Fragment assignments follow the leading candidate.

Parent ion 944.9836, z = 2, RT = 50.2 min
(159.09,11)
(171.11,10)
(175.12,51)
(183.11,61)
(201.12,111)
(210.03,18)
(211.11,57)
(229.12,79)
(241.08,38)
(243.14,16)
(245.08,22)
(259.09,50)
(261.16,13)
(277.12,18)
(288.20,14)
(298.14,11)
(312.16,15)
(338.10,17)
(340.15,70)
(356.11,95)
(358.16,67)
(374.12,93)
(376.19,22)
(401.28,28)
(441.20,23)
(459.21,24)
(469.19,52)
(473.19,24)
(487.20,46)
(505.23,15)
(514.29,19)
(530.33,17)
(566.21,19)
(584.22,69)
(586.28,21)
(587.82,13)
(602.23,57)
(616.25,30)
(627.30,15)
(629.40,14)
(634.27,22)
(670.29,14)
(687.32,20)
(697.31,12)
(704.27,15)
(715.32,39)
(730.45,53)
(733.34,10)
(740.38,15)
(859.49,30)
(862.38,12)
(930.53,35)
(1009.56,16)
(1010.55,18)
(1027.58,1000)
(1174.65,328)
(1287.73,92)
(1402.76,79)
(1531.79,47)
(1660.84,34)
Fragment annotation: y1 = 175.12 | a2 = 201.12 | b2-H2O = 211.11 | b2 = 229.12 | EE-H2O internal = 241.08 | EL internal = 243.14 | ED internal = 245.08 | EE internal = 259.09 | LF internal = 261.16 | y2 = 288.20 | PAE internal = 298.14 | b3-H2O = 340.15 | EED-H2O internal = 356.11 | b3 = 358.16 | EED internal = 374.12 | DLF internal = 376.19 | y3 = 401.28 | a4 = 459.21 | b4-H2O = 469.19 | VEED internal = 473.19 | b4 = 487.20 | EDLF internal = 505.23 | y9^2+ = 514.29 | y4 = 530.33 | b5-H2O = 584.22 | y10^2+ = 587.82 | b5 = 602.23 | PAETVE internal = 627.30 | y5 = 629.40 | a6 = 687.32 | b6-H2O = 697.31 | b6 = 715.32 | y6 = 730.45 | y7 = 859.49 | b7 = 862.38 | y8 = 930.53 | y9-H2O = 1009.56 | y9-NH3 = 1010.55 | y9 = 1027.58 | y10 = 1174.65 | y11 = 1287.73 | y12 = 1402.76 | y13 = 1531.79 | y14 = 1660.84
Leading candidate: EVEEDLFPAETVELLR
Certainty: firm
Modified residues: none | Calculated monoisotopic mass: 1887.9466 Da | Intensity explained: 90% | Backbone bonds with an ion: 14 of 15 | Species: Homo sapiens | Order not fixed by the main ion series: E1-V2

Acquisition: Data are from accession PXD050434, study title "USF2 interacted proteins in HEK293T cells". This sample is of Homo sapiens origin. The sample: strain: HEK293T; material: cells; genotype: overexpression of GFP-USF2; treatment: GFP-Trap pull-down (bait GFP-USF2); extract: GFP-Trap eluate. Digestion enzyme: trypsin. Spectra were recorded on Orbitrap Exploris 240 using HCD fragmentation.